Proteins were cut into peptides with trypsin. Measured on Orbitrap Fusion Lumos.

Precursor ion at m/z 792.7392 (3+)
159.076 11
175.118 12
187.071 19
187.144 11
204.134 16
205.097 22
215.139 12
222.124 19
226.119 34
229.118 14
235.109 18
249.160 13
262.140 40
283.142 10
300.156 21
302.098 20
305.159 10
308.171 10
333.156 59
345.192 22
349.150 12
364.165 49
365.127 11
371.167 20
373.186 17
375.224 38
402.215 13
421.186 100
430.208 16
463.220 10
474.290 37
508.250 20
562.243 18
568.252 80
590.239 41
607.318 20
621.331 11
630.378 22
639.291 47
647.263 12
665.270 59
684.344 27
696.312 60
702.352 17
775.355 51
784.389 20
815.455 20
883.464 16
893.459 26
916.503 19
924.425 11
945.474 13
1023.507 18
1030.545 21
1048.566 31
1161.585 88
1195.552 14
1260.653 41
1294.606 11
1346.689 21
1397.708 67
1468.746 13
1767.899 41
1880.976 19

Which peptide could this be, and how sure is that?
FGQYIDALAHVMNTGQGVVLDK [99%]

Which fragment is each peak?
y2 262.140, y3 375.224, y4 474.290, y6 630.378, y8 815.455, y9 916.503, y10 1030.545, y11 1161.585, y12 1260.653, y13 1397.708, y14 1468.746, y17 1767.899, y18 1880.976, b2 205.097, b3 333.156, a3 305.159, internal IDA 300.156, internal AHV 308.171, internal GQY 349.150

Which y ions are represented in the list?
y2, y3, y4, y6, y8, y9, y10, y11, y12, y13, y14, y17 and y18.

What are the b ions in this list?
b2 and b3.

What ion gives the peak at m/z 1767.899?
m/z 1767.899 is due to y17, that is, the last 17 residues (DALAHVMNTGQGVVLDK), charge 1+.